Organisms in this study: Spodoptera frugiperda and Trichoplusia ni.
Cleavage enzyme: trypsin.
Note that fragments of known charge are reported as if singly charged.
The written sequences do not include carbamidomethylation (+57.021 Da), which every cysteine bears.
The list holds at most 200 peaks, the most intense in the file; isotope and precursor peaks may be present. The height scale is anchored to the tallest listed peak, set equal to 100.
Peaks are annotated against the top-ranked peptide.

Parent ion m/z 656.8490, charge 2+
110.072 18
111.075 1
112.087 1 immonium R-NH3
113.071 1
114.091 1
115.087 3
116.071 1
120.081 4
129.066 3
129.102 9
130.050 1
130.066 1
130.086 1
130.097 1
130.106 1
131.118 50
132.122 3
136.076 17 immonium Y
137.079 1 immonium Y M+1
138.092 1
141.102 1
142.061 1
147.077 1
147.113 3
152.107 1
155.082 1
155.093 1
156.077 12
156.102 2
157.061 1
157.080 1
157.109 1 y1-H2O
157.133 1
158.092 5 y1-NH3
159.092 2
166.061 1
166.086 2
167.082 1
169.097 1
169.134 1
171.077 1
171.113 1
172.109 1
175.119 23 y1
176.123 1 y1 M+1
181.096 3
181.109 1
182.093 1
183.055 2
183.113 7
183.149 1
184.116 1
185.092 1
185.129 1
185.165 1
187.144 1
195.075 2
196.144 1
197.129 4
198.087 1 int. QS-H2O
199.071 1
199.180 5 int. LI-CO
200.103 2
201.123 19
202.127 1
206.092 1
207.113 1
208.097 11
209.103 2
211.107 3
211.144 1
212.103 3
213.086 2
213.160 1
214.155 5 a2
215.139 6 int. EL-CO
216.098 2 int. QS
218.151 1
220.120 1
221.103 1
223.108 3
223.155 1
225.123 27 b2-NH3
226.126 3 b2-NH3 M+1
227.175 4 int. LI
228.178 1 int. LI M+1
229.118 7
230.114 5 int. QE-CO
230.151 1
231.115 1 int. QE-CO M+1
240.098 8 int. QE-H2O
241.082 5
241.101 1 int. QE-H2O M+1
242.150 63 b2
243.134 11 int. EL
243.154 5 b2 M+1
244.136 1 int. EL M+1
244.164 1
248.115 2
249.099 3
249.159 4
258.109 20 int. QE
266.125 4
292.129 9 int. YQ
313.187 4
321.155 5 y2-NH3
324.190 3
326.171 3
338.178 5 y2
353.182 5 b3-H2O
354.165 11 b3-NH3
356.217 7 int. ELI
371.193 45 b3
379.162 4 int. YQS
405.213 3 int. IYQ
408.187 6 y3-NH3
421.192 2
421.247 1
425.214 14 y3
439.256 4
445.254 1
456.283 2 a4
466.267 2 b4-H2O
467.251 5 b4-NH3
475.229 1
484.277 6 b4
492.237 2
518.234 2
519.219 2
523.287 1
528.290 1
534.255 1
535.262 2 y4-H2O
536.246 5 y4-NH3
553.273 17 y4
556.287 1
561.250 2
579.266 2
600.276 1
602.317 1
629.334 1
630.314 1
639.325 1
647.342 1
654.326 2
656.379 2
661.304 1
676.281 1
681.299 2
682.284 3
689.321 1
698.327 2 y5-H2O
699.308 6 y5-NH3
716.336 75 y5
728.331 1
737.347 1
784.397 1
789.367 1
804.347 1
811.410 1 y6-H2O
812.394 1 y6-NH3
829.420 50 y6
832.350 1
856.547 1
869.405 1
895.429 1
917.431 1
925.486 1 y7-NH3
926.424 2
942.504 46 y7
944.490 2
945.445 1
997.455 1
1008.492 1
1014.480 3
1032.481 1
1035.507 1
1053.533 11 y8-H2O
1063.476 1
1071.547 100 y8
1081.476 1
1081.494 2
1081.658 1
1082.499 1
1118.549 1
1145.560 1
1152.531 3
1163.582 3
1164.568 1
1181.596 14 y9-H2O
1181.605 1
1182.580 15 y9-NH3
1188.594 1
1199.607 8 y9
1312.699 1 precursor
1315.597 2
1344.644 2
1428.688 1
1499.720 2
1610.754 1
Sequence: IQELIYQSYR
Match confidence: 0.99
PTMs: none | Elemental formula: C60H93N15O18 | Intensity explained: 69% | Residues the ladder does not order: none